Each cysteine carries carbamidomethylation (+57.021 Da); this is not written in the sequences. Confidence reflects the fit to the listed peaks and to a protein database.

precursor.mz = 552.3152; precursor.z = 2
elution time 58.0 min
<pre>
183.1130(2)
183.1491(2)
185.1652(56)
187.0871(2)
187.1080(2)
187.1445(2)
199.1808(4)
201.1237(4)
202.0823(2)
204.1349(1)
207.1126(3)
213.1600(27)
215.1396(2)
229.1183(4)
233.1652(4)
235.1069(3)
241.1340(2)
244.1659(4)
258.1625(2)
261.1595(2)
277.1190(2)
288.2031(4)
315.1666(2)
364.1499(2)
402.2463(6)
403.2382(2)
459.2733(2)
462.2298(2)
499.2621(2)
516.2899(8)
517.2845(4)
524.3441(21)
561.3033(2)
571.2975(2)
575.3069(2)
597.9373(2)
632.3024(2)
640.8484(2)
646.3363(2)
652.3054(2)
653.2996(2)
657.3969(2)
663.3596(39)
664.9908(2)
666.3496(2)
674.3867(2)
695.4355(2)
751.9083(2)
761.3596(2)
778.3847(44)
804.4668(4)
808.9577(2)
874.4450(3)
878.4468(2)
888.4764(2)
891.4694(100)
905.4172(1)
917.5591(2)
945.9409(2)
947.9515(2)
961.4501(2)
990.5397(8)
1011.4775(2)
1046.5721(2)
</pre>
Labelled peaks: {"288.20": "y2 +IR", "402.25": "y3 +N", "516.29": "y4 +N", "663.36": "y5 +F", "778.38": "y6 +D", "891.47": "y7 +L", "990.54": "y8 +V", "213.16": "b2 +LV", "499.26": "y4-17", "646.34": "y5-17", "761.36": "y6-17", "874.45": "y7-17", "185.17": "a2", "201.12": "internal-LD-28", "229.12": "internal-LD"}
Top hit: LVLDFNNIR
Estimated probability: 0.99
Mods: none | Backbone bonds with an ion: 7 of 8 | From protein: Dickkopf-related protein 4 (DKK4, Q9UBT3) | Species: Homo sapiens | Termini: one end was not made by the enzyme | Order taken from the database: I8-R9

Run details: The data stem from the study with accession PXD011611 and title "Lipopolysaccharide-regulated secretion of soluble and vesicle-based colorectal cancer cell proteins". The biological source of the sample is Homo sapiens. Conditioned medium collected after 18 h ± LPS, concentrated, ultracentrifuged into EV pellet and soluble fraction; SDS-PAGE, lanes cut in 3 slices, in-gel trypsin digestion; nanoLC C18 60 min gradient, Q Exactive top-10 HCD DDA. Conditions of this sample: health: colorectal cancer. Digestion of the proteins employed trypsin. Instrument: Q Exactive; fragmentation: HCD.